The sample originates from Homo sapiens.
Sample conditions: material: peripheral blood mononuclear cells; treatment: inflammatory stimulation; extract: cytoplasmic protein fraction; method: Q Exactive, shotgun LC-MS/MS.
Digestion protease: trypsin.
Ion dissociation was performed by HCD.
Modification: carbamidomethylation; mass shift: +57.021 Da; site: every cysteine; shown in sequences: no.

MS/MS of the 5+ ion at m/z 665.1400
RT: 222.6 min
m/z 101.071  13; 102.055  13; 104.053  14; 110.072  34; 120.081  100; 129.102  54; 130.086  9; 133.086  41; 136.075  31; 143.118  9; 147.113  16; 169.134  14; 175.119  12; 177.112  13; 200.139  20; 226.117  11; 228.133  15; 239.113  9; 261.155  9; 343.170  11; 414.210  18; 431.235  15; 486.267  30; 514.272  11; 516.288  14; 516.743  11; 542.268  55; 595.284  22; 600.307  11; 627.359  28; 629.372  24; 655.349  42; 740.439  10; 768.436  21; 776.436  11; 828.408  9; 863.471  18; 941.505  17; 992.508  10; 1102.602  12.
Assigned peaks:
- y1, 147.113
- y2, 261.155
- y4, 486.267
- y5, 600.307
- y8, 941.505
- b3, 343.170
- b4, 414.210
- b5, 542.268
- b6, 655.349
- b7, 768.436
- y1-H2O, 129.102
- y1-NH3, 130.086
- a5, 514.272
- a6, 627.359
- a7, 740.439
- internal AK, 200.139
- internal PQ, 226.117
- Imm-Q, 101.071
- Imm-E, 102.055
- Imm-M, 104.053
- Imm-F, 120.081
Best match: RGEAQLLMNEFESAKGDFEKVLEVNPQNK as its M+1 isotope (highly likely)
PTMs: none | Formula: C144H230N40O48S | Monoisotopic mass: 3319.6507 Da | Bond coverage: 10 of 28 | Species: Homo sapiens | Residues whose order the peaks leave open: R1-E3, M8-V21, L22-V24, P26-Q27